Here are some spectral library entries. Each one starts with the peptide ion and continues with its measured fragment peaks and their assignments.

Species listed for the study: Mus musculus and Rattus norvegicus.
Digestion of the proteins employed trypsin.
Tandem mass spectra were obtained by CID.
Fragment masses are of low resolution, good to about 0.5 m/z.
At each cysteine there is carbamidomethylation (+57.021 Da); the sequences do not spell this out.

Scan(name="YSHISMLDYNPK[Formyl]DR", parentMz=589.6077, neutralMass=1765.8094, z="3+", moz=[272.08,278.07,289.15,290.07,312.01,329.14,344.21,388.17,402.58,410.68,446.17,474.08,489.24,495.59,496.28,500.47,501.30,504.33,515.37,523.23,525.26,527.54,529.64,533.07,540.05,540.85,541.79,543.22,544.09,546.41,547.43,554.34,555.82,561.22,595.11,604.08,605.76,612.63,613.26,633.45,657.27,668.42,669.36,686.26,687.25,701.34,702.45,719.18,730.56,752.06,761.56,781.95,801.05,809.89,818.77,820.40,831.63,832.35,935.40,947.37,1110.56,1111.49,1207.56,1224.54], RelativeIntensity=[16,3,4,3,3,5,4,2,5,4,4,6,2,6,3,5,3,19,2,4,5,2,4,3,4,5,12,100,5,6,4,3,10,4,2,18,3,19,2,4,22,3,3,3,5,4,2,4,2,6,4,3,3,3,3,4,2,6,4,15,5,2,2,7], ion=["y(2)-H2O or y(4)(2+)","","","","","y(5)(2+)","","b(3)","","y(6)(2+)","y(3)","","","","","","","","","","","","","","","","","y(4)","y(4) isotope","","","","b(9)(2+)","","","b(10)-H2O(2+) or b(10)-NH3(2+)","","b(10)(2+)","","","y(5)","","","","","","","b(6)","","","","","","","","y(6)","","b(7)","y(7)","b(8)","b(9)","b(9) isotope","","b(10)"])
Estimated probability: 90%

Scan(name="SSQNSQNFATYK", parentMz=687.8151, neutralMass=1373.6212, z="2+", moz=[243.12,310.15,399.14,411.22,417.26,464.21,482.26,504.22,574.65,583.12,583.92,591.95,596.13,597.15,600.75,614.43,615.26,629.38,631.75,635.68,636.50,640.43,644.10,644.77,646.68,647.60,649.69,652.18,653.05,653.96,655.22,656.52,657.88,661.15,661.95,702.30,712.28,729.29,743.38,854.54,858.40,859.38,871.45,875.45,876.34,893.37,929.44,940.46,946.40,947.46,958.49,964.58,1030.53,1047.58,1048.50,1054.53,1055.49,1065.51,1072.61,1183.62,1193.54,1210.51,1211.56,1228.61], RelativeIntensity=[5,23,5,42,10,12,58,13,7,32,13,100,7,5,57,8,7,44,5,16,10,8,32,9,7,18,6,7,23,6,7,5,7,44,25,7,7,9,60,9,7,6,57,7,15,12,7,13,6,11,79,14,6,8,8,16,25,9,70,8,5,7,8,10], ion=["","y(2)","b(4)-H2O","y(3)","b(4)","y(4)-H2O","y(4)","b(5)","","","","y(10)-H2O(2+)","","","y(10)(2+)","","","y(5)","","","","","","y(11)(2+)","","","","","","","","","","","","","","b(7)-NH3","y(6)","","","","y(7)","b(8)-H2O","b(8)-NH3","b(8)","","y(8)-H2O","b(9)-H2O","b(9)-NH3","y(8)","","","","","y(9)-H2O","y(9)-NH3","b(10)","y(9)","y(10)-NH3","","b(11)-H2O","b(11)-NH3","b(11)"])
Estimated probability: 99%